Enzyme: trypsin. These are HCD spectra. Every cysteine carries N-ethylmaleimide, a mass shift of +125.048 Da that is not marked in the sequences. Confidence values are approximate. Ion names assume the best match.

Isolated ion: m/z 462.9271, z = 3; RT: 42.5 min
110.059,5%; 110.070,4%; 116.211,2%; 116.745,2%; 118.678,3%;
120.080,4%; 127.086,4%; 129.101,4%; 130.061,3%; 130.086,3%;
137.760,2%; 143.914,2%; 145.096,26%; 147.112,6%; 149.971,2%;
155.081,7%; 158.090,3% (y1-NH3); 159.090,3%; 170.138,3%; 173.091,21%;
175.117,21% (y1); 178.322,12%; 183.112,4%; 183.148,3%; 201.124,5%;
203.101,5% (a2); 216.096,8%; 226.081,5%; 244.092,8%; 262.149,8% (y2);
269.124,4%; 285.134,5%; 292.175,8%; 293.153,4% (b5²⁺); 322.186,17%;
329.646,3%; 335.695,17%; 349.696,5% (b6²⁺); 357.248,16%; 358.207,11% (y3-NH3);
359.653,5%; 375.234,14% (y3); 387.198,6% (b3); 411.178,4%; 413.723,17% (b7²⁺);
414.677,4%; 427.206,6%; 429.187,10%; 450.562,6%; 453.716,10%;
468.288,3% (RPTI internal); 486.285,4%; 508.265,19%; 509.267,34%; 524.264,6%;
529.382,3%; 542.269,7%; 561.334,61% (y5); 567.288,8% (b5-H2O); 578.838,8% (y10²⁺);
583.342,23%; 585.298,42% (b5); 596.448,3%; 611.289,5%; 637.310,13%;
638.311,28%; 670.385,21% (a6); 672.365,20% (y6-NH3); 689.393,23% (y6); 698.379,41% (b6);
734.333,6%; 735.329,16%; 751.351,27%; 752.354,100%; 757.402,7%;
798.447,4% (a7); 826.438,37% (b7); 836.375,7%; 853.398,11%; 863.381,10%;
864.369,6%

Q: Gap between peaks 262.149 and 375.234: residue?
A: Gap: 113.085 | Match: leucine or isoleucine (L/I) | Residue mass: 113.084

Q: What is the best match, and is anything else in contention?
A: {"TERPTIQVSLSR": "99%"}

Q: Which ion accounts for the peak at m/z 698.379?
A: At m/z 698.379: b6, corresponding to the first 6 residues (TERPTI), charge 1+.